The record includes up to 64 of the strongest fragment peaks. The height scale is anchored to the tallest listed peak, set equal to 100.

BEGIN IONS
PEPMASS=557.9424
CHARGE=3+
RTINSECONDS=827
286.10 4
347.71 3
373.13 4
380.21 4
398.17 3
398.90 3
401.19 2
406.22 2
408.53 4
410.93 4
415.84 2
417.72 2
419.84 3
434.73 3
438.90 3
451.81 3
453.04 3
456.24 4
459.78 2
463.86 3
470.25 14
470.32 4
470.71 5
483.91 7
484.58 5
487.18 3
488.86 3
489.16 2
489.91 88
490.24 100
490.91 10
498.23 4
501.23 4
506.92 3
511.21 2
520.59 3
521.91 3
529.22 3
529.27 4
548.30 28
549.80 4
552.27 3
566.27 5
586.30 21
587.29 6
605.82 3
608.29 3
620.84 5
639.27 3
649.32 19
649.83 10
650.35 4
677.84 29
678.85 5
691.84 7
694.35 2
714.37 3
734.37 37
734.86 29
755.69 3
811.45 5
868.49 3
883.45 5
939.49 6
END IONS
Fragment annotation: 406.22 (y8^2+), 434.73 (y9^2+), 470.25 (y10^2+), 489.91 (y16^3+), 490.24 (y16^3+ isotope), 529.27 (y5), 548.30 (y12^2+), 552.27 (precursor-NH3^3+), 586.30 (y6), 605.82 (y13^2+), 649.32 (y14^2+), 677.84 (y15^2+), 734.37 (y16^2+), 811.45 (y8), 939.49 (y10)
Suggested sequence: GFP(+15.99)GSDGVAGPKGPAGER [90%]
Mods: oxidation on P3 | Intensity explained: 63% | Residues whose order the peaks leave open: G1-F2, G7-V8, P11-K12, P14-R18

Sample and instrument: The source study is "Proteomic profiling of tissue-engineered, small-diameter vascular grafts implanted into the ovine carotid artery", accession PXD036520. Species of origin: Ovis aries. Proteins were proteolysed with trypsin. Data acquired on timsTOF Pro.